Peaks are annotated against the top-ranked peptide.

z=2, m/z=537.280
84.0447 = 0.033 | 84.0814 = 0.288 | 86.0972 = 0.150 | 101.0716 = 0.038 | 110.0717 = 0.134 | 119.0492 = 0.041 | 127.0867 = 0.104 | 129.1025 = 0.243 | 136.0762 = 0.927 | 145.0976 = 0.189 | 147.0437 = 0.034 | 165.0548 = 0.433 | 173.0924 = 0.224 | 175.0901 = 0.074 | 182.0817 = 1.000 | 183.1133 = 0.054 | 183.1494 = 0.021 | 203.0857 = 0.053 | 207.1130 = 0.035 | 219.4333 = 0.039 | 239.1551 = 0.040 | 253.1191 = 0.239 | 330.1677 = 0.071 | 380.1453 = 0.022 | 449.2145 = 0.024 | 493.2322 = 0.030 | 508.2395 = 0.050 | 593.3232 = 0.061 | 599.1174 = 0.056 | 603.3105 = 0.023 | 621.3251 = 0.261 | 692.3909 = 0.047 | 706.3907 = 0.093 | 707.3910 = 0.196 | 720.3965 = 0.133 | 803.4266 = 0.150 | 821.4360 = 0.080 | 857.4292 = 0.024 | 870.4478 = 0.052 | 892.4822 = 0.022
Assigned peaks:
84.0447	Imm-E-H2O
84.0814	Imm-K-NH3
86.0972	Imm-L/I
136.0762	Imm-Y
145.0976	internal-TA-CO
173.0924	internal-TA
182.0817	y1
253.1191	y2
330.1677	internal-SEL
380.1453	internal-YSE
493.2322	internal-YSEL
508.2395	b4
603.3105	b5-H2O
621.3251	b5
720.3965	b6
803.4266	b7-H2O
821.4360	b7
892.4822	b8
Proposed peptide: KYSELVTAY (very high, 99%)
Calculated monoisotopic mass: 1072.5441 Da
Explained intensity: 67%
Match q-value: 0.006
From protein: Golgin subfamily A member 4 (GOLGA4, Q13439)
Protein's organism: Homo sapiens
Precursor neutral mass: 1072.545 Da

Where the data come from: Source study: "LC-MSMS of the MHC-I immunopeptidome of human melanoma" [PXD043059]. Material from Homo sapiens was analysed. Experimental condition: extract: MHC class I immunoprecipitated peptides. Digestion: none; peptides measured without protease treatment. What were the spectra measured on? orbitrap.